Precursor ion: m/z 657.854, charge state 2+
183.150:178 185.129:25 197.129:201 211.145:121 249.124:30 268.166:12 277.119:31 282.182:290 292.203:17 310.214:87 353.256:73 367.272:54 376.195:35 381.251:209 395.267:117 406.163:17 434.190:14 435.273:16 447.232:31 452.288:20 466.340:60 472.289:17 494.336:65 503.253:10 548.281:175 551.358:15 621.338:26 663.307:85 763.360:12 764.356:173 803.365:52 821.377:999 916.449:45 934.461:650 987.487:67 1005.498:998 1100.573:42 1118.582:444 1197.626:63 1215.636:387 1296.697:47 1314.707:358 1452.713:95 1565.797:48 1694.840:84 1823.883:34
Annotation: PI-CO internal = 183.150, IA internal = 185.129, b2 = 197.129, PI internal = 211.145, PIA internal = 282.182, b3-H2O = 292.203, b3 = 310.214, a4 = 353.256, y4 = 376.195, b4 = 381.251, PIAL internal = 395.267, y5 = 447.232, PIALG internal = 452.288, a5 = 466.340, b5 = 494.336, y11^2 = 503.253, y6 = 548.281, b6 = 551.358, y7 = 663.307, y8 = 764.356, y9-H2O = 803.365, y9 = 821.377, y10-H2O = 916.449, y10 = 934.461, y11-H2O = 987.487, y11 = 1005.498, y12-H2O = 1100.573, y12 = 1118.582, y13-H2O = 1197.626, y13 = 1215.636, parent = 1314.707
Potential peptides:
1. VPIALGTDTAGSGR (99%)
Elemental formula: C55H95N17O20
Monoisotopic mass: 1313.6939 Da
Protein match: Urea amidolyase (DUR1,2, P32528)
Location: 174-187
Termini: one end was not made by the enzyme
Order taken from the database: G11-R14

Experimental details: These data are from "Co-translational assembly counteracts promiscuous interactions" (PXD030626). Material from Saccharomyces cerevisiae was analysed. Sample details: material: affinity pull-down eluate. The protein sample was treated with trypsin for digestion. MS used: Orbitrap Fusion Lumos. The software merged each recognised isotope cluster into one peak at charge 1.